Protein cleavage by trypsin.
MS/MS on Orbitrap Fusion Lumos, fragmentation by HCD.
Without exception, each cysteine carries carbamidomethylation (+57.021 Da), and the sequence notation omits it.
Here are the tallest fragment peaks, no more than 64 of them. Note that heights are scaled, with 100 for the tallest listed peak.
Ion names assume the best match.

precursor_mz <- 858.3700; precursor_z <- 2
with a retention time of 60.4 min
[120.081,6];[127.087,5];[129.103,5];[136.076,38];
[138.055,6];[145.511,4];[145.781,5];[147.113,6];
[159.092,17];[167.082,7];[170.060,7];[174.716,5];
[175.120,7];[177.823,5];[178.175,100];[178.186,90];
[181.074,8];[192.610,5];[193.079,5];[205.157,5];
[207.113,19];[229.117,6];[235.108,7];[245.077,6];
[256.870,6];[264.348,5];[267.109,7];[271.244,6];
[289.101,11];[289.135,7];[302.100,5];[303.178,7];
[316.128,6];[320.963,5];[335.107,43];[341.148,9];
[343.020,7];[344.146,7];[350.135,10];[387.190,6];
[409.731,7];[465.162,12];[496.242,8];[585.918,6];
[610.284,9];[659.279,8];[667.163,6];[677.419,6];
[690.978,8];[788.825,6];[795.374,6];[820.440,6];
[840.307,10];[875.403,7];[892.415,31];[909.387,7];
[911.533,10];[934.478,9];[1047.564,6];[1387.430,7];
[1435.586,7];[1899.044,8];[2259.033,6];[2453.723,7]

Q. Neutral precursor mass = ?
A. (m/z − 1.00728) × 2 = 1714.725 Da.

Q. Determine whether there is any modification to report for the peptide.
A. No reportable modification.

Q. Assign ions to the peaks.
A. 147.11 y1+, 496.24 y4+, 610.28 y5+, 892.42 y8+, 235.11 b2+, 350.14 b3+, 465.16 b4+, 129.10 y1-H2O+, 207.11 a2+, 302.10 internal-ADD, 344.15 internal-DDI, 659.28 internal-PGQNFD, 120.08 imm. F, 136.08 imm. Y

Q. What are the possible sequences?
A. YADDIDMPGQNFDSK - near certain, 99%

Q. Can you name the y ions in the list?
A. y1, y4, y5 and y8.

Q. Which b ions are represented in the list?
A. b2, b3 and b4.

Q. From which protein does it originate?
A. Pre-mRNA-splicing factor SLU7 (SLU7, Q5ZIG2, Gallus gallus), residues 224 to 238 (other genes whose proteins hold it: 3).

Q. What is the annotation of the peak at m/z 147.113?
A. At m/z 147.113 the ion is y1+, which denotes the last residue (K), charge 1+.